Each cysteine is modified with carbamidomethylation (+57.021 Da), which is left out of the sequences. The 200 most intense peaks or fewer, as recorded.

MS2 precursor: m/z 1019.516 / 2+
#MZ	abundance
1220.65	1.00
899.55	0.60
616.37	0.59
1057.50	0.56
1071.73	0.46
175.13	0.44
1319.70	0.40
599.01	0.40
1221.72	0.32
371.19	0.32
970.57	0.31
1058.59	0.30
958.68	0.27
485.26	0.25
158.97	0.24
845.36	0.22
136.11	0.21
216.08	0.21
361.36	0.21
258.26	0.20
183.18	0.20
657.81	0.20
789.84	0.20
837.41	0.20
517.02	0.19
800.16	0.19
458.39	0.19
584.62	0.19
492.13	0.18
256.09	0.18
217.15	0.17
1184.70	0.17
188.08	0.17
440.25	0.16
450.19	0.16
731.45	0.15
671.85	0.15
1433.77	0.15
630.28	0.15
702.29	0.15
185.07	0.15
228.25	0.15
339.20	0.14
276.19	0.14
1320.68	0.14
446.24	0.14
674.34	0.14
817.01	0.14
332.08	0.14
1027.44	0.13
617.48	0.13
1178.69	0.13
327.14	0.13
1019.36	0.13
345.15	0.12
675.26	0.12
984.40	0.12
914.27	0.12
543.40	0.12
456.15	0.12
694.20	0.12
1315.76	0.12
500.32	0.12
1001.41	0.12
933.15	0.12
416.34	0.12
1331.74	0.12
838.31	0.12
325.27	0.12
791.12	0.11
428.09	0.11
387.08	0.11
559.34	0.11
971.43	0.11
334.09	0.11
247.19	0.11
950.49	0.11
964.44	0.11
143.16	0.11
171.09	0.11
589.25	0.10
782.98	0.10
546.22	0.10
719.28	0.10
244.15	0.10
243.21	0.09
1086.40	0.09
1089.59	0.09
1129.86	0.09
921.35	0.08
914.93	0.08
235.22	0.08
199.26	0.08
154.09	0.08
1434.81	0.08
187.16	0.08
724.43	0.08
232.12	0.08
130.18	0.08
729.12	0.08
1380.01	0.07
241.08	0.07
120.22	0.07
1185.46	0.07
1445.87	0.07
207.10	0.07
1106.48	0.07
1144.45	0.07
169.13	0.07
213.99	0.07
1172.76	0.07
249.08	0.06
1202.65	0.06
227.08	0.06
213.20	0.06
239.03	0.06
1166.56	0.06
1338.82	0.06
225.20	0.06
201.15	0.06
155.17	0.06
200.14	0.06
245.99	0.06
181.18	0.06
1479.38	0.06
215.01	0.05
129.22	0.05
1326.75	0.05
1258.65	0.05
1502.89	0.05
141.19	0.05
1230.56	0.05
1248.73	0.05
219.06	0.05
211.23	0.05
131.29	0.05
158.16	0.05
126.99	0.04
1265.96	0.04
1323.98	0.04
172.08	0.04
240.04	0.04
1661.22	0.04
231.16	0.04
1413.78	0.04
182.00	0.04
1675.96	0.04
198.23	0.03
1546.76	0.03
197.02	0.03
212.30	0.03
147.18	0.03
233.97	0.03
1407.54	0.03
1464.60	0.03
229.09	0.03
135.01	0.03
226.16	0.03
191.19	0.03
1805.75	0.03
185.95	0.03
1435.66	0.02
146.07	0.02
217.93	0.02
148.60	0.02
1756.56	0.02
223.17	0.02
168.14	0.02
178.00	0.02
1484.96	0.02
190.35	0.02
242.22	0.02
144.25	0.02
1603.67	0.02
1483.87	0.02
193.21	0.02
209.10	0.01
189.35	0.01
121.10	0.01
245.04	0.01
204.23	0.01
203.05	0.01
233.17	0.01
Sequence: FSAGELNVYSAPADVAAVTR
Reliability: very high
Not ruled out: none found
Formula: C90H140N24O30
Protein match: Pantothenate synthetase (panC, A0R580)
Position in protein: 9-28
Protein's organism: Mycolicibacterium smegmatis
Observed mass: 2037.017 Da
Peaks accounted for:
mz,ion
136.11,Y immonium
158.16,y1-NH3
175.13,y1
207.10,a2
235.22,b2
276.19,y2
345.15,b4-H2O
446.24,y4
492.13,b5
500.32,y5-NH3
616.37,y6
617.48,y6 isotope
702.29,b7-NH3
719.28,b7
731.45,y7
899.55,y9
964.44,b9-NH3
970.57,y10
971.43,y10 isotope
1057.50,y11
1058.59,y11 isotope
1202.65,y12-H2O
1220.65,y12
1221.72,y12 isotope
1319.70,y13
1320.68,y13 isotope
1433.77,y14
1434.81,y14 isotope
1546.76,y15
1675.96,y16

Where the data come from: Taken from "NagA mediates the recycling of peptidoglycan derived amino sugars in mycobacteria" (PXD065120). Species of origin: Mycolicibacterium smegmatis. Sample conditions: material: whole cells; medium: Middlebrook 7H9; time: mid-exponential phase (OD600 0.8); genotype: wild type. Enzyme: trypsin. Instrument for these spectra: Orbitrap Fusion. Fragment tolerance: 0.5 m/z.